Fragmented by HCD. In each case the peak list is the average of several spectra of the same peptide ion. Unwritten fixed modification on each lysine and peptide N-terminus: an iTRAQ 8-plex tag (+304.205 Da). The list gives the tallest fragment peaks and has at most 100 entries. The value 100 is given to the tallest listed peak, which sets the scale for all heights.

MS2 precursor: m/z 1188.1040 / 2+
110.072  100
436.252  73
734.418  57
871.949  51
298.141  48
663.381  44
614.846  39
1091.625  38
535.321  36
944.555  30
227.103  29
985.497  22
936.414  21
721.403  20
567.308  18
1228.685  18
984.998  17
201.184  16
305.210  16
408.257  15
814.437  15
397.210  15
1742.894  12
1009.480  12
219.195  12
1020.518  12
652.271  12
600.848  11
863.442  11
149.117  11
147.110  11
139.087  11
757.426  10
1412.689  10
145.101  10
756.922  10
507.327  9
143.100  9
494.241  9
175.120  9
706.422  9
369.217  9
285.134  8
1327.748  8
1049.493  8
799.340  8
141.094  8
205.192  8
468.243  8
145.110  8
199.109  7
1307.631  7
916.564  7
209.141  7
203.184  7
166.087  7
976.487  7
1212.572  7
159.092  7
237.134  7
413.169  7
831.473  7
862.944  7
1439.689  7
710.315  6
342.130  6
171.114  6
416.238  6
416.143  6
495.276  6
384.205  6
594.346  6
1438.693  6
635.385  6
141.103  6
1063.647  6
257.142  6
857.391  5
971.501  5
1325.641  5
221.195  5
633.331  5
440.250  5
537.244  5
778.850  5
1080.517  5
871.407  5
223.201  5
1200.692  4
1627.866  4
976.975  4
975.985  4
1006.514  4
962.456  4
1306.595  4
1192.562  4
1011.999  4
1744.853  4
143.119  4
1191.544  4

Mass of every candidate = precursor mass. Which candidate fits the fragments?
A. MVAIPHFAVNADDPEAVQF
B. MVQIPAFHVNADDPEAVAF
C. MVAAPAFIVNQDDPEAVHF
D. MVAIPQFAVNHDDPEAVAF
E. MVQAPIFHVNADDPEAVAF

Best fit: E
Match counts for b and y ions: 3 for A, 17 for B, 3 for C, 13 for D and 19 for E.

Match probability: 99%
Explained peaks:
166.087,y1 +F
633.331,y6
436.252,b1 +M
535.321,b2 +V
663.381,b3 +Q
734.418,b4 +A
831.473,b5 +P
944.555,b6 +I
1091.625,b7 +F
1228.685,b8 +H
1327.748,b9 +V
721.403,b10^2 +N
756.922,b11^2 +A
1627.866,b12 +D
814.437,b12^2
1742.894,b13 +D
871.949,b13^2
984.998,b15^2 +PE
1020.518,b16^2 +A
862.944,b13-18^2
863.442,b13-17^2
975.985,b15-18^2
976.487,b15-17^2
1011.999,b16-17^2
408.257,a1
507.327,a2
635.385,a3
706.422,a4
916.564,a6
1200.692,a8
143.119,internal-AV-28
171.114,internal-AV
199.109,internal-PE-28
209.141,internal-HV-28
227.103,internal-PE
237.134,internal-HV
257.142,internal-FH-28
285.134,internal-FH
298.141,internal-PEA
342.130,internal-DPE
384.205,internal-FHV
397.210,internal-PEAV
413.169,internal-DPEA
416.143,internal-NADD
468.243,internal-PEAVA
495.276,internal-PIFH
594.346,internal-PIFHV
110.072,Imm-H
305.210,tag ion
757.426,b11^2 M+1
976.975,b15-17^2 M+1
985.497,b15^2 M+1